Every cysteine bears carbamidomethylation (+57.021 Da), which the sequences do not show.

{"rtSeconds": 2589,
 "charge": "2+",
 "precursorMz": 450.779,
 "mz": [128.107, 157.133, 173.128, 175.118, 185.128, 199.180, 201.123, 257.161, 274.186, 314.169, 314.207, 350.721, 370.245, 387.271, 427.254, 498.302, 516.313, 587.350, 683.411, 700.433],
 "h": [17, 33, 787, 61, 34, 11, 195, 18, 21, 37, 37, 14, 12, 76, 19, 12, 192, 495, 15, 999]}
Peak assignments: 175.12 y1 | 274.19 y2 | 387.27 y3 | 516.31 y4 | 587.35 y5 | 700.43 y6 | 350.72 y6^2 | 201.12 b2 | 314.21 b3 | 257.16 y2-NH3 | 370.25 y3-NH3 | 498.30 y4-H2O | 683.41 y6-NH3 | 173.13 a2 | 157.13 int. LA-CO | 185.13 int. LA | 314.17 int. LAE | 427.25 int. ILAE
Best hit: SILAELVR (0.99)
Modified residues: none
Molecular formula: C40H73N11O12
Explained intensity: 99%
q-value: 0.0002
Observed mass: 899.543 Da
Residues whose order the peaks leave open: S1-I2

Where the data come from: Proteins were cut into peptides with trypsin. The instrument in this experiment was LTQ Orbitrap Elite; ions were fragmented by HCD.